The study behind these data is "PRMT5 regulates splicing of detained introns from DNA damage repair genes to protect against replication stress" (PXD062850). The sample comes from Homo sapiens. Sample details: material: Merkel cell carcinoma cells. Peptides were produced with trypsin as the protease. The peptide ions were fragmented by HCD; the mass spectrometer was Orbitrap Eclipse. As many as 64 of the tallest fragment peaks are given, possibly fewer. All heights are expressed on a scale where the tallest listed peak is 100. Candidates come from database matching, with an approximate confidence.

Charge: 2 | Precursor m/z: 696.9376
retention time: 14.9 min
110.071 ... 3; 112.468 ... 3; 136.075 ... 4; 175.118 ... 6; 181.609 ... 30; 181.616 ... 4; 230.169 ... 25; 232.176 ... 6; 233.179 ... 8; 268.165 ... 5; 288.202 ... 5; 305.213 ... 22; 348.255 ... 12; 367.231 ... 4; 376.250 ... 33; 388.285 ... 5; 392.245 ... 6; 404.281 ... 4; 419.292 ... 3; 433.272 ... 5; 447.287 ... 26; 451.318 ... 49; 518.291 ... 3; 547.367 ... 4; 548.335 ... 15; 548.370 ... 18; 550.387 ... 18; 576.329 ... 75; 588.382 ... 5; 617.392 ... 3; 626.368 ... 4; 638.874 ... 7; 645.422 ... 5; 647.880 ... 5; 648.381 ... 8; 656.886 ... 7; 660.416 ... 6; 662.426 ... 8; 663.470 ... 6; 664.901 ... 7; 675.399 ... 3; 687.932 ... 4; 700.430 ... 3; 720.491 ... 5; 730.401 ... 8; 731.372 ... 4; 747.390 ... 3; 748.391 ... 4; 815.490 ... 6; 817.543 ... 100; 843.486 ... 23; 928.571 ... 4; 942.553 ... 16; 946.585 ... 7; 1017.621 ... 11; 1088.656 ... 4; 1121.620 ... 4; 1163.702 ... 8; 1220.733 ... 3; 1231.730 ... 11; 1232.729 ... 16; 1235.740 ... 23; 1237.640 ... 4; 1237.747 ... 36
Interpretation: (+304.21)-AAEPGLVK(+304.21) (prob. 99%)
Modified residues: a TMTpro tag on the N-terminus and a TMTpro tag on K8; Monoisotopic mass: 1391.8633 Da; Mass error: -1.9 ppm; Matched intensity: 58%; Cleavages seen: 7 of 7; From protein: Serine/arginine repetitive matrix protein 3 (SRRM3, A6NNA2); Position in protein: 41-48; Taxon: Homo sapiens; Neutral mass: 1391.861 Da; Order not fixed by the main ion series: none
Peak assignments:
268.165 internal PGL
305.213 intact tag
348.255 a1
367.231 internal PGLV
376.250 b1
419.292 a2
447.287 b2
451.318 y1
548.335 a3
550.387 y2
576.329 b3
663.470 y3
687.932 precursor-H2O^2
720.491 y4
730.401 b5
815.490 a6
817.543 y5
843.486 b6
928.571 y6-H2O
942.553 b7
946.585 y6
1017.621 y7